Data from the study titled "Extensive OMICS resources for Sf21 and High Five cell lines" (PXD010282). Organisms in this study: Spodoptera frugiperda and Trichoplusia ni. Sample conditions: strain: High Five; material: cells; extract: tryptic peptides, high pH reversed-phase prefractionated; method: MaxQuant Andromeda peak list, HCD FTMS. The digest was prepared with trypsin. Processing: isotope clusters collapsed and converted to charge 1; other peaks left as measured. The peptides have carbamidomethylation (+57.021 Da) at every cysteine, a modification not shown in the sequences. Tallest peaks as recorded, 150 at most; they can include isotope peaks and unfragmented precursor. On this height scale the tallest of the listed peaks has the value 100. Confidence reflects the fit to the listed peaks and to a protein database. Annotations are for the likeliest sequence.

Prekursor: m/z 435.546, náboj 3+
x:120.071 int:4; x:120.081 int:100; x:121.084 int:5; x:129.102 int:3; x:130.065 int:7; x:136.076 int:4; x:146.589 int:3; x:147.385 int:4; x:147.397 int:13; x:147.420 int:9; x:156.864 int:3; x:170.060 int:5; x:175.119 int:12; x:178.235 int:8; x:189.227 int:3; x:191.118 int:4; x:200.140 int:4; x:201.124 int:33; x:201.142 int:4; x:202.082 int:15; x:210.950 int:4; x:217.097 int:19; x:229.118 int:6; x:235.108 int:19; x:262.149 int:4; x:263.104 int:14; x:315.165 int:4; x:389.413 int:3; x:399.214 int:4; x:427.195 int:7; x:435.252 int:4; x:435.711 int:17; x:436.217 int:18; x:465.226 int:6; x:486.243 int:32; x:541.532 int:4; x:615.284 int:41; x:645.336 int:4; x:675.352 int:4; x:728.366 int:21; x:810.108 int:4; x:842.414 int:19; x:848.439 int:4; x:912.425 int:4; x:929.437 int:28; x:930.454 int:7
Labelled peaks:
ion	m/z
imm F	120.081
y(5)	615.284
int. LS	201.124
y(4)	486.243
y(8)	929.437
y(6)	728.366
y(7)	842.414
a(2)	235.108
int. SN	202.082
b(2)	263.104
y(1)	175.119
y(8)++	465.226
int. DL	229.118
imm F isotope	121.084
y(8)-NH3	912.425
int. LSN	315.165
y(3)	399.214
y(2)	262.149
Matches:
- FDLSNLESHSR, probability 0.99
Matched intensity: 68%
Backbone bonds with an ion: 9 of 10
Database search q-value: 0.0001
Organism: Trichoplusia ni
Observed mass: 1303.616 Da
Residues the ladder does not order: F1-D2